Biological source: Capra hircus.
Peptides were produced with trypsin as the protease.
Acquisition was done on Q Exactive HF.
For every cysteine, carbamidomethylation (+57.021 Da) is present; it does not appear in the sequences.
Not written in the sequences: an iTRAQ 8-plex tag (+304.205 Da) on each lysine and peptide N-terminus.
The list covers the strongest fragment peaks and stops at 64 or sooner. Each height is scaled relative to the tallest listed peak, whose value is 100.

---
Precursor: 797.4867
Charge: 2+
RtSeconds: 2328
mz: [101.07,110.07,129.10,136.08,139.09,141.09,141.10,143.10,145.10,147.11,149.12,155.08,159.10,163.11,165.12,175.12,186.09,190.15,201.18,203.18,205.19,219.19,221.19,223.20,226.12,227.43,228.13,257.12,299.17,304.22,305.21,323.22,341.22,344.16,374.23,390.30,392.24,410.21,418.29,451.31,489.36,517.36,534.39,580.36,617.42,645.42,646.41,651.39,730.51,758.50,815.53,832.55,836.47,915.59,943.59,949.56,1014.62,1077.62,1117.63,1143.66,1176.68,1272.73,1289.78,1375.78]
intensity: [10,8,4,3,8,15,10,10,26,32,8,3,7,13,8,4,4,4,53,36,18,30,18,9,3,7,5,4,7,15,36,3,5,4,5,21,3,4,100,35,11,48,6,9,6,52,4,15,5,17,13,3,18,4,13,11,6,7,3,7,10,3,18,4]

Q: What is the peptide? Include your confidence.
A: LVQLGQAEK (0.99)

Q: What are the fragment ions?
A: 418.29: b1, 645.42: b3, 517.36: b2, 451.31: y1, 390.30: a1, 836.47: y5, 758.50: b4, 651.39: y3, 943.59: b6, 815.53: b5, 489.36: a2, 949.56: y6, 1176.68: y8, 101.07: imm(Q), 580.36: y2, 1077.62: y7, 1143.66: b8, 617.42: a3, 1014.62: b7, 341.22: internal VQL, 730.51: a4, 228.13: internal VQ, 186.09: internal GQ, 257.12: internal GQA, 915.59: a6

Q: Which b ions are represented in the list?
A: b1, b2, b3, b4, b5, b6, b7 and b8.